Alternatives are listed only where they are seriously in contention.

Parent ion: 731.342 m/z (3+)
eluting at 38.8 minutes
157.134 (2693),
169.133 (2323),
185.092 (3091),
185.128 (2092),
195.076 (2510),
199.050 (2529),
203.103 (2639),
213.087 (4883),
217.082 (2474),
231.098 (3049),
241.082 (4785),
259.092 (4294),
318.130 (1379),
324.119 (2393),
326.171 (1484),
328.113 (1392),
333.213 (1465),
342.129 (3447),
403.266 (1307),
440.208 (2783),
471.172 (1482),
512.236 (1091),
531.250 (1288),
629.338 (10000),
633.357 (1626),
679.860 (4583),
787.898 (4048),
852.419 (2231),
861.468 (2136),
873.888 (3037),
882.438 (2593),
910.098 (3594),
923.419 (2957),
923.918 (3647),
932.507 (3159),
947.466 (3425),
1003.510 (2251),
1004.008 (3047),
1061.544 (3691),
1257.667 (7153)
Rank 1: ETEEESETPVEADLTEKQK
Reliability: 0.99
Formula: C90H146N22O41 | Calculated mass: 2191.0016 Da | Bond coverage: 10 of 18 | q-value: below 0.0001 | Protein: Metastasis-associated protein MTA3 (Mta3, Q924K8) | Position in protein: 65-83 | Species: Mus musculus | Observed mass: 2191.004 Da | Residues the ladder does not order: E1-T2, S6-E7, P9-V10, D13-L14, T15-E16, K17-K19
Assignments: {"403.266": "y3", "633.357": "y5", "861.468": "y7", "932.507": "y8", "1061.544": "y9", "1257.667": "y11", "629.338": "y11(2+)", "679.860": "y12(2+)", "787.898": "y14(2+)", "852.419": "y15(2+)", "231.098": "b2", "213.087": "b2-H2O", "342.129": "b3-H2O", "471.172": "b4-H2O", "203.103": "a2", "217.082": "ES internal", "241.082": "EE-H2O internal", "259.092": "EE internal", "318.130": "SET internal", "326.171": "PVE internal", "512.236": "PVEAD internal"}

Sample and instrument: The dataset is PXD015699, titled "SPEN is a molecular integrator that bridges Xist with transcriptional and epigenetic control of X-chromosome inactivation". The sample originates from Mus musculus. Conditions of this sample: material: nuclear extract; extract: GFP-trap immunoprecipitate. Proteolytic enzyme: trypsin. Instrument: Q Exactive HF-X (fragmentation by HCD).